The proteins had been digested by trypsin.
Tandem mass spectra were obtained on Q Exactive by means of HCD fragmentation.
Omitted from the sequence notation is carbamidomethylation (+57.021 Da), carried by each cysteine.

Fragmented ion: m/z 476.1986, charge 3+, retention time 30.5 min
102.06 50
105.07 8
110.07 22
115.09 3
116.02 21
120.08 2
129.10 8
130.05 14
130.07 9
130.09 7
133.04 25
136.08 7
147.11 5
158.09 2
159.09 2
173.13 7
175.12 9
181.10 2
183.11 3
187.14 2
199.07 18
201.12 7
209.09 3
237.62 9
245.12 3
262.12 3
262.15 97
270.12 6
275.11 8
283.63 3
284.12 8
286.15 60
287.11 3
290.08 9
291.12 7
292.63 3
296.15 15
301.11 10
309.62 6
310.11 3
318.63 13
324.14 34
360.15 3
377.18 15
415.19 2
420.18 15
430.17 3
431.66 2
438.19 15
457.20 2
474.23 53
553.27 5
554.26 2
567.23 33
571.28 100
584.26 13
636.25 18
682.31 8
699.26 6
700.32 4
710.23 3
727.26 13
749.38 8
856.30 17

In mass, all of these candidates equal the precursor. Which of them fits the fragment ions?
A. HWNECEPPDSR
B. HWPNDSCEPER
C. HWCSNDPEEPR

Answer: A

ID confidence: very strong, 99%
Identified fragments:
  102.06 imm(E)
  110.07 imm(H)
  133.04 imm(C(cam))
  158.09 y1-17
  159.09 imm(W)
  175.12 y1
  237.62 y4^2+
  245.12 y2-17
  262.15 y2
  275.11 b4-18^2+
  284.12 b4^2+
  286.15 y5^2+
  290.08 int. EC
  296.15 a2
  324.14 b2
  360.15 y3-17
  377.18 y3
  420.18 b3-18
  430.17 int. WNE
  438.19 b3
  457.20 y4-17
  474.23 y4
  553.27 y5-18
  554.26 y5-17
  567.23 b4
  571.28 y5
  682.31 y6-18
  699.26 a5
  700.32 y6
  710.23 b5-17
  727.26 b5
  856.30 b6